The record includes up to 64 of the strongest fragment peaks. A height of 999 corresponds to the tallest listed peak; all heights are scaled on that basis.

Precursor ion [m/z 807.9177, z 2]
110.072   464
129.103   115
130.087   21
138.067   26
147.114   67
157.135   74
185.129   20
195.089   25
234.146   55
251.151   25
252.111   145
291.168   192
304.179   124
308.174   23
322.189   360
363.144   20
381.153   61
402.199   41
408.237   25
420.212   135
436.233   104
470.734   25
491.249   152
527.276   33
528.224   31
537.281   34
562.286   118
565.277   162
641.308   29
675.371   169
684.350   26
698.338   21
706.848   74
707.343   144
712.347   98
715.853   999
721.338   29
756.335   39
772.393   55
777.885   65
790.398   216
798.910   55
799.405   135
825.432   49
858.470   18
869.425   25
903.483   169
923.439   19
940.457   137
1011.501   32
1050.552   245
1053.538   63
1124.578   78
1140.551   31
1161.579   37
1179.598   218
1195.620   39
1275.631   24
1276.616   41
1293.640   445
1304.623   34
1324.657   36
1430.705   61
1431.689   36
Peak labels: 147.114: y1+ | 234.146: y2+ | 291.168: y3+ | 420.212: y4+ | 491.249: y5+ | 562.286: y6+ | 675.371: y7+ | 790.398: y8+ | 903.483: y9+ | 1050.552: y10+ | 1179.598: y11+ | 1293.640: y12+ | 1430.705: y13+ | 715.853: y13++ | 772.393: y14++ | 185.129: b2+ | 322.189: b3+ | 436.233: b4+ | 565.277: b5+ | 712.347: b6+ | 825.432: b7+ | 940.457: b8+ | 470.734: b8++ | 1053.538: b9+ | 527.276: b9++ | 1124.578: b10+ | 1195.620: b11+ | 1324.657: b12+ | 129.103: y1-H2O+ | 130.087: y1-NH3+ | 402.199: y4-H2O+ | 1161.579: y11-H2O+ | 1275.631: y12-H2O+ | 1276.616: y12-NH3+ | 706.848: y13-H2O++ | 707.343: y13-NH3++ | 304.179: b3-H2O+ | 923.439: b8-NH3+ | 157.135: a2+ | 408.237: a4+ | 537.281: a5+ | 684.350: a6+ | 798.910: precursor-H2O++ | 799.405: precursor-NH3++ | 251.151: IH internal | 252.111: HN internal | 363.144: HNE-H2O internal | 381.153: HNE internal | 528.224: HNEF internal | 110.072: immonium H
Sequences that fit:
- AIHNEFLDLAAEGSK	0.99
Modified residues: none
Error: +9.8 ppm
Matched intensity: 93%
Cleavages seen: 14 of 14
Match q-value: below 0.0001
Observed mass: 1613.821 Da
Order not fixed by the main ion series: none

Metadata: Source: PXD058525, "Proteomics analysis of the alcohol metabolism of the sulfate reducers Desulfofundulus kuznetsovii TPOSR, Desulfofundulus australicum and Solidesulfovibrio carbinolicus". Sample conditions: material: cells; genotype: wild type; treatment: electron donor: ethanol; dose: 20 mM; medium: sulfate basal medium with cobalt and vitamin B12; time: mid-exponential phase. The protein sample was treated with trypsin for digestion. Run on Orbitrap Exploris 480, fragmented with HCD.